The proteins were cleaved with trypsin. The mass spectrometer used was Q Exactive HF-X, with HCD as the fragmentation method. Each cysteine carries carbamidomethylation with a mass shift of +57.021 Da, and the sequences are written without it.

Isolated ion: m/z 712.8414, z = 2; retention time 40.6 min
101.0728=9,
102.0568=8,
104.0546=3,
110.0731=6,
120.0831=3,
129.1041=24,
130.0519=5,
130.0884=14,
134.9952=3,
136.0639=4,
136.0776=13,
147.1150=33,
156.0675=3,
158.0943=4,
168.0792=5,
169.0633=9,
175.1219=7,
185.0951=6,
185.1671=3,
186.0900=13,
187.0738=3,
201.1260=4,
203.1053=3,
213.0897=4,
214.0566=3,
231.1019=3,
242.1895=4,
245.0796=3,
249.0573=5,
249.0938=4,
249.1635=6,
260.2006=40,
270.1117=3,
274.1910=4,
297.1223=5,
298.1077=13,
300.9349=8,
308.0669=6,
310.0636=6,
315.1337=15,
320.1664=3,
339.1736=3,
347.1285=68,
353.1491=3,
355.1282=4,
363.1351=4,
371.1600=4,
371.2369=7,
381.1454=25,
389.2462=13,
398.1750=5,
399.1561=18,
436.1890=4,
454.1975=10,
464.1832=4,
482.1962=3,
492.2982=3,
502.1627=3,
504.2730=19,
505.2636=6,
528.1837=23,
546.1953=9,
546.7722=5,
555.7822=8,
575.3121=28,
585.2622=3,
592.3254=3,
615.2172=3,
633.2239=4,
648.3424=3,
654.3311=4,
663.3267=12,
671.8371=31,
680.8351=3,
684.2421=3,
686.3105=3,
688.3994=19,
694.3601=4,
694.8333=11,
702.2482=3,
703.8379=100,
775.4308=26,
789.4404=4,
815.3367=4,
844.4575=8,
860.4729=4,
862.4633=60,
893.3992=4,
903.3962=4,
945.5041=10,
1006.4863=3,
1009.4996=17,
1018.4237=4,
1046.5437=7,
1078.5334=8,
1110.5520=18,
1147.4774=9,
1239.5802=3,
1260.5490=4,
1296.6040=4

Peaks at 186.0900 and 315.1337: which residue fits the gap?
The gap equals 129.0437 and corresponds to glutamate (E), which has a residue mass of 129.0426.

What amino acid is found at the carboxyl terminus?
Residue: lysine (K).

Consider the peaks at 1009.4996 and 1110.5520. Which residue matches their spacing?
The distance between the peaks is 101.0524, which fits the residue mass of threonine (T), 101.0477.

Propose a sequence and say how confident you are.
QGETM(+15.99)SSLADELK
P(correct): 99%

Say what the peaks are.
y1 = 147.1150, y2 = 260.2006, y3 = 389.2462, y4 = 504.2730, y5 = 575.3121, y6 = 688.3994, y7 = 775.4308, y8 = 862.4633, y9 = 1009.4996, y10 = 1110.5520, y10++ = 555.7822, b2 = 186.0900, b3 = 315.1337, y1-H2O = 129.1041, y1-NH3 = 130.0884, y2-H2O = 242.1895, y3-H2O = 371.2369, y8-H2O = 844.4575, y9-CH4SO = 945.5041, y10-H2O++ = 546.7722, b2-H2O = 168.0792, b2-NH3 = 169.0633, b3-H2O = 297.1223, b3-NH3 = 298.1077, b4-H2O = 398.1750, b4-NH3 = 399.1561, b5-NH3 = 546.1953, b6-NH3 = 633.2239, b9-H2O = 903.3962, b10-H2O = 1018.4237, b11-H2O = 1147.4774, b12-H2O = 1260.5490, a1 = 101.0728, a2 = 158.0943, p-H2O++ = 703.8379, int. GE = 187.0738, int. SL = 201.1260, int. ET-CO = 203.1053, int. ET-H2O = 213.0897, int. ET = 231.1019, int. DE = 245.0796, int. TM(+15.99) = 249.0938, E immonium = 102.0568, M immonium = 104.0546

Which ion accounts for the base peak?
At m/z 703.8379 the ion is p-H2O++, which denotes the whole peptide after loss of water.

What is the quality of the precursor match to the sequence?
Computed m/z 712.8323, giving +12.7 ppm error.